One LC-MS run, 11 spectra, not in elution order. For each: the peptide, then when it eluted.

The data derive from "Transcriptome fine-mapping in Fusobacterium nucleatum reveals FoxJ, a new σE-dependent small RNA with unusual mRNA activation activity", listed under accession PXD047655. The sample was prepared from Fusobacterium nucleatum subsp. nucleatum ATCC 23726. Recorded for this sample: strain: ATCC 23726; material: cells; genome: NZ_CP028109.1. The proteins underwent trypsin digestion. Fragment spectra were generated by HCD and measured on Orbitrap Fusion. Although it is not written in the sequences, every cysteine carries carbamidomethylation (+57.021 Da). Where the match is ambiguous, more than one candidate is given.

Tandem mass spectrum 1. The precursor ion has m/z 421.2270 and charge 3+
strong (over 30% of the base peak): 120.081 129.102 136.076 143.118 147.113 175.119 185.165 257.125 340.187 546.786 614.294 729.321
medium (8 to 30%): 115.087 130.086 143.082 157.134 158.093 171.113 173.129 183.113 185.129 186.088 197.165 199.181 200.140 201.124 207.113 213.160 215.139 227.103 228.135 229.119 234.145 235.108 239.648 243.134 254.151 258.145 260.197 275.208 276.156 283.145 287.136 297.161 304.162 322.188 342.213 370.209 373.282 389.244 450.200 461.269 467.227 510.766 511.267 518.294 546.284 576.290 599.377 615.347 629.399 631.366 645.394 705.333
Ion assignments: 175.12 y1, 322.19 y2, 239.65 y3²⁺, 297.16 y4²⁺, 510.77 y8²⁺, 546.28 y9²⁺, 171.11 b2, 158.09 y1-NH3, 576.29 y4-NH3, 705.33 y5-NH3, 143.12 a2, 257.13 internal AAN, 370.21 internal AANI, 120.08 imm. F, 511.27 y8²⁺+i, 546.79 y9²⁺+i
Plausible peptides: {"AVAANIEDRFR": 0.99}
Retention time: 62.4 min

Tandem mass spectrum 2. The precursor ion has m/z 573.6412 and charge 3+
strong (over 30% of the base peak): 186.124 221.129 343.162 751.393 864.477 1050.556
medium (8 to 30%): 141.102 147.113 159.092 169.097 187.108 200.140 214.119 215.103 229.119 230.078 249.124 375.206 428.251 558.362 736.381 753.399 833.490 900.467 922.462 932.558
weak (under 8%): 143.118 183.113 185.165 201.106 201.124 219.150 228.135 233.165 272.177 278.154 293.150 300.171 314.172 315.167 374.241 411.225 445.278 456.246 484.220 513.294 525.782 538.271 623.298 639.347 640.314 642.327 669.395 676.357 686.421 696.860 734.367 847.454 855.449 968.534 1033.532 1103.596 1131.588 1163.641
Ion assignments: 147.11 y1, 278.15 y2, 375.21 y3, 538.27 y4, 751.39 y6, 864.48 y7, 1050.56 y8, 525.78 y8²⁺, 1163.64 y9, 639.35 y10²⁺, 696.86 y11²⁺, 753.40 y12²⁺, 214.12 b2, 734.37 y6-NH3, 847.45 y7-NH3, 1033.53 y8-NH3, 186.12 a2, 200.14 internal NI-CO, 201.12 internal LD-CO, 228.14 internal NI, 229.12 internal LD, 230.08 internal DN, 272.18 internal IW-CO, 300.17 internal IW, 343.16 internal LDN, 456.25 internal LDNI, 513.29 internal WLGR, 159.09 imm. W
Plausible peptides: {"NVLDNIWLGRYPMK": 0.99}
Retention time: 105.0 min

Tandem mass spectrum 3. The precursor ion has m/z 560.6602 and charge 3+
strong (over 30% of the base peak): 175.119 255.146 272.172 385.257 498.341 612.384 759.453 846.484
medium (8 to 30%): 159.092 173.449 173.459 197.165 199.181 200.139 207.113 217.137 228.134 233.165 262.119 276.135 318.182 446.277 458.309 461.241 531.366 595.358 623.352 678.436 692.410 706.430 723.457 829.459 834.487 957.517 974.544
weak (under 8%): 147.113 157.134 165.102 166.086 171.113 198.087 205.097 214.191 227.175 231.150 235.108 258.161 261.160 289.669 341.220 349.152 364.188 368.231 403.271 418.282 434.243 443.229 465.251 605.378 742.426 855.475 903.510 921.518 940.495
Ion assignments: 175.12 y1, 272.17 y2, 385.26 y3, 498.34 y4, 612.38 y5, 759.45 y6, 846.48 y7, 974.54 y8, 446.28 b4, 706.43 b6, 834.49 b7, 921.52 b8, 255.15 y2-NH3, 368.23 y3-NH3, 595.36 y5-NH3, 742.43 y6-NH3, 829.46 y7-NH3, 957.52 y8-NH3, 903.51 b8-H2O, 214.19 a2, 418.28 a4, 678.44 a6, 171.11 internal IG, 199.18 internal LL-CO, 200.14 internal NL-CO, 205.10 internal GF, 207.11 internal SF-CO, 227.18 internal LL, 228.13 internal NL, 233.17 internal FI-CO, 235.11 internal SF, 261.16 internal FI, 262.12 internal FN, 276.14 internal FQ, 318.18 internal IGF, 341.22 internal NLL, 349.15 internal SFN, 465.25 internal GFIF
Plausible peptides: {"KIGFIFQSFNLLPR": 0.99}
Retention time: 120.2 min

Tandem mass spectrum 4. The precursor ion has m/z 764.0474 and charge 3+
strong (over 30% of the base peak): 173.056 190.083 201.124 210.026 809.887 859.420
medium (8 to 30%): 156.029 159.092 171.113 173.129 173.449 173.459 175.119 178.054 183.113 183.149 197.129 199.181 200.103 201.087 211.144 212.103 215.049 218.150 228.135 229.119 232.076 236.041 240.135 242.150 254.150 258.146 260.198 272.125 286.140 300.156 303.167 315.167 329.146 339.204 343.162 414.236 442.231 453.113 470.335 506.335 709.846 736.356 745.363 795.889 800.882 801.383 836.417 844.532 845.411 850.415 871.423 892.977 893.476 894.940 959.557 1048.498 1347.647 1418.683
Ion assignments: 190.08 y2, 303.17 y3, 272.13 b3, 329.15 b4, 442.23 b5, 414.24 b8²⁺, 1347.65 b12, 1418.68 b13, 709.85 b13²⁺, 745.36 b14²⁺, 809.89 b15²⁺, 859.42 b16²⁺, 894.94 b17²⁺, 173.06 y2-NH3, 286.14 y3-NH3, 736.36 b14-H2O²⁺, 800.88 b15-H2O²⁺, 850.42 b16-H2O²⁺, 242.15 internal VAA, 300.16 internal GIE, 343.16 internal GDGI, 801.38 b15-H2O²⁺+i
Plausible peptides: {"VGDGIEKKEEDFAAEVAAQING": 0.99}
Retention time: 104.5 min

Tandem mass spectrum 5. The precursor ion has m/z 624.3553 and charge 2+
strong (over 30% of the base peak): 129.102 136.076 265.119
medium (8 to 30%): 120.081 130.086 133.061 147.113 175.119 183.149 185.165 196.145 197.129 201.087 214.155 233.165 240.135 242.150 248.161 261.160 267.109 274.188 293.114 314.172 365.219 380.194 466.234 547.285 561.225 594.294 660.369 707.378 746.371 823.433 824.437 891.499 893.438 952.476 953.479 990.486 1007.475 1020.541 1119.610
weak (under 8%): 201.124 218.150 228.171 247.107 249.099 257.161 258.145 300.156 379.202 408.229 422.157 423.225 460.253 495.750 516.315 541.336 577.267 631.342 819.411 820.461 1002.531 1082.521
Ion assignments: 147.11 y1, 248.16 y2, 379.20 y3, 466.23 y4, 594.29 y5, 707.38 y6, 820.46 y7, 891.50 y8, 1020.54 y9, 1119.61 y10, 228.17 b2, 541.34 b5, 129.10 y1-H2O, 130.09 y1-NH3, 577.27 y5-NH3, 1002.53 y9-H2O, 300.16 internal VEA, 314.17 internal EAI
Plausible peptides: {"KVEAIIQSMTK": 0.99}
Likely also present: YEEYLSGEVR [z=2] - 175.12 y1, 274.19 y2, 293.11 b2, 422.16 b3, 460.25 y4, 547.29 y5, 660.37 y6, 823.43 y7, 952.48 y8
Retention time: 65.2 min

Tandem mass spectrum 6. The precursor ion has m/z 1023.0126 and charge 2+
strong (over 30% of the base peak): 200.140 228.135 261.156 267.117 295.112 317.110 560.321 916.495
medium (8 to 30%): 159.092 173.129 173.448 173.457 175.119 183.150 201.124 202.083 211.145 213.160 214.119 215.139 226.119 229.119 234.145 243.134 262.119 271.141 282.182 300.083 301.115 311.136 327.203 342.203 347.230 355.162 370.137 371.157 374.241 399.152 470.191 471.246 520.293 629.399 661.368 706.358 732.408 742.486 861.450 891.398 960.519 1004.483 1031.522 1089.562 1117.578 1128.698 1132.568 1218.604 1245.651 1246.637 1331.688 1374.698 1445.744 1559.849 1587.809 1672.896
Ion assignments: 261.16 y2, 374.24 y3, 560.32 y4, 661.37 y5, 732.41 y6, 861.45 y7, 960.52 y8, 1089.56 y9, 1218.60 y10, 1331.69 y11, 1445.74 y12, 214.12 b2, 271.14 b3, 470.19 b5-NH3, 301.12 internal NGE, 471.25 internal LEEV, 159.09 imm. W
Plausible peptides: {"VNGESINLEEVEATWLNK": 0.99}
Likely also present: SNDVAGDGTTTATILAQAIVK [z=2] - 202.08 b2, 317.11 b3, 629.40 y6, 742.49 y7, 1128.70 y11
Retention time: 117.1 min

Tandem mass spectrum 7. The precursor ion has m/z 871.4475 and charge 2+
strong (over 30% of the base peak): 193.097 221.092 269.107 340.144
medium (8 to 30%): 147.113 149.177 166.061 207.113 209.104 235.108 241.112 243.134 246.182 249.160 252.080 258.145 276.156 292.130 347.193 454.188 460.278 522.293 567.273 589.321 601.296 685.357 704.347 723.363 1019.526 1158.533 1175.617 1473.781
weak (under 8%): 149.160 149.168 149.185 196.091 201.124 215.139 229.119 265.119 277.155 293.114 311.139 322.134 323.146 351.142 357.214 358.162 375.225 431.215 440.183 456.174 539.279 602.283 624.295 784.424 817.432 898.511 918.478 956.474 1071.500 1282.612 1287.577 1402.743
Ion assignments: 147.11 y1, 276.16 y2, 347.19 y3, 460.28 y4, 589.32 y5, 704.35 y6, 817.43 y7, 918.48 y8, 1019.53 y9, 1175.62 y11, 1402.74 y13, 1473.78 y14, 269.11 b2, 340.14 b3, 454.19 b4, 567.27 b5, 624.30 b6, 723.36 b7, 1282.61 b12, 258.15 y2-H2O, 322.13 b3-H2O, 241.11 a2, 539.28 a5, 201.12 internal VT, 209.10 internal HA, 215.14 internal TL, 229.12 internal LD, 243.13 internal EI, 323.15 internal HAN, 358.16 internal LDE, 431.22 internal TTLD
Plausible peptides: {"MHANLGVTTLDEIAEK": 0.99}
Retention time: 84.5 min

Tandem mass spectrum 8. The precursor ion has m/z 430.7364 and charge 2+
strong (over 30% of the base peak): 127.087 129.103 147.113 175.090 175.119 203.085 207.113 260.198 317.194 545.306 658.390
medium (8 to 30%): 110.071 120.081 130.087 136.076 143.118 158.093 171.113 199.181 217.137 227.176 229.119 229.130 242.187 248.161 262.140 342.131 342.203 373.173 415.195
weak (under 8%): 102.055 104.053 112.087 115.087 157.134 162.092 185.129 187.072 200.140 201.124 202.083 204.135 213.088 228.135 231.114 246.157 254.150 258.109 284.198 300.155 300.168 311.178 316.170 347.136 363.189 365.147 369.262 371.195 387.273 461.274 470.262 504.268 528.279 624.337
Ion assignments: 175.12 y1, 246.16 y2, 317.19 y3, 545.31 y5, 658.39 y6, 203.09 b2, 316.17 b3, 158.09 y1-NH3, 229.13 y2-NH3, 300.17 y3-NH3, 415.20 y4-NH3, 528.28 y5-NH3, 175.09 a2, 187.07 internal DA, 199.18 internal II-CO, 201.12 internal ID-CO, 227.18 internal II, 229.12 internal ID, 258.11 internal DAA, 300.16 internal IDA, 342.20 internal IID, 371.20 internal IDAA, 104.05 imm. M, 112.09 imm. R-NH3
Plausible peptides: {"AMIIDAAR": 0.98}
Retention time: 57.4 min

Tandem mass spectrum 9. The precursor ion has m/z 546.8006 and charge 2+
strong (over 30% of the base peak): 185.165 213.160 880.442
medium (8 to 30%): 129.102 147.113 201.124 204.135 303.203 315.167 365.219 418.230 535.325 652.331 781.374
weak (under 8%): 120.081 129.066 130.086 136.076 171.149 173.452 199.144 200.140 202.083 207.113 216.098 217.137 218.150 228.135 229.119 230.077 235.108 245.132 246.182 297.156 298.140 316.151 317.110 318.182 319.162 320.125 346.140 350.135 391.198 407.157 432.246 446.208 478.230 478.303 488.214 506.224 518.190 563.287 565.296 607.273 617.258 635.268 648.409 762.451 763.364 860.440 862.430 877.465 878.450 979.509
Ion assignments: 147.11 y1, 246.18 y2, 303.20 y3, 418.23 y4, 565.30 y5, 652.33 y6, 781.37 y7, 880.44 y8, 979.51 y9, 213.16 b2, 129.10 y1-H2O, 130.09 y1-NH3, 763.36 y7-H2O, 862.43 y8-H2O, 185.17 a2, 171.15 internal VV-CO, 199.14 internal VV, 201.12 internal VE-CO, 207.11 internal SF-CO, 229.12 internal VE, 235.11 internal SF, 298.14 internal VES-H2O, 316.15 internal VES, 320.13 internal FDG, 350.14 internal SFD, 407.16 internal SFDG, 120.08 imm. F
Plausible peptides: {"IVVESFDGVK": 0.99}
Retention time: 70.1 min

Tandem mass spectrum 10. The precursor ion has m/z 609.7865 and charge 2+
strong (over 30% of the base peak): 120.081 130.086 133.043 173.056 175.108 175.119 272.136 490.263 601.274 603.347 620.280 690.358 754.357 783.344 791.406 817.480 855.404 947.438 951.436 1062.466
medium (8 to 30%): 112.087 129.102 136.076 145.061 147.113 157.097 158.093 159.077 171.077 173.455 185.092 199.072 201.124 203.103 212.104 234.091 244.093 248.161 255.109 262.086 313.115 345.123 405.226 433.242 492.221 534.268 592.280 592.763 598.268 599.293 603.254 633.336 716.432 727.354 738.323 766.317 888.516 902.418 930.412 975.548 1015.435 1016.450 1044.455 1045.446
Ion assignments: 175.12 y1, 599.29 y4, 727.35 y5, 947.44 y7, 1062.47 y8, 272.14 b2, 492.22 b4, 620.28 b5, 783.34 b6, 930.41 b7, 1044.46 b8, 158.09 y1-NH3, 1045.45 y8-NH3, 255.11 b2-NH3, 603.25 b5-NH3, 766.32 b6-NH3, 902.42 a7, 601.27 prec-NH3²⁺, 112.09 imm. R-NH3, 120.08 imm. F, 136.08 imm. Y
Plausible peptides: {"RDGYQYFNR": 0.99}
Likely also present: DGASATLIGGQTK [z=2] - 147.11 y1, 173.06 b2, 244.09 b3, 248.16 y2, 433.24 y4, 490.26 y5, 603.35 y6, 716.43 y7, 817.48 y8, 888.52 y9, 975.55 y10
Retention time: 52.1 min

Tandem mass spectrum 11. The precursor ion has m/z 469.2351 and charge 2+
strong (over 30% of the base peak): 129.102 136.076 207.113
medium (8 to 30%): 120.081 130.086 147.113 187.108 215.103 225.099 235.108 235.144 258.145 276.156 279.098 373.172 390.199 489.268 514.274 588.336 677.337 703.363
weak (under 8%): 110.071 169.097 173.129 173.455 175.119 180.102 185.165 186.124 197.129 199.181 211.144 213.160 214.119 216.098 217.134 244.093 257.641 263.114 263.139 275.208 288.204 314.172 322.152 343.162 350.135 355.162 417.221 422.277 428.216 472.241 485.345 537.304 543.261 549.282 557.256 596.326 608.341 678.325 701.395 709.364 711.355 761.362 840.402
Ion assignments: 147.11 y1, 276.16 y2, 390.20 y3, 489.27 y4, 588.34 y5, 703.36 y6, 235.11 b2, 350.14 b3, 129.10 y1-H2O, 130.09 y1-NH3, 258.15 y2-H2O, 373.17 y3-NH3, 472.24 y4-NH3, 207.11 a2, 186.12 internal VN-CO, 187.11 internal DV-CO, 214.12 internal VN, 215.10 internal DV, 216.10 internal NE-CO, 244.09 internal NE, 279.10 internal YD, 314.17 internal DVV, 343.16 internal VNE, 428.22 internal DVVN, 136.08 imm. Y
Plausible peptides: {"AYDVVNEK": 0.99}
Retention time: 41.8 min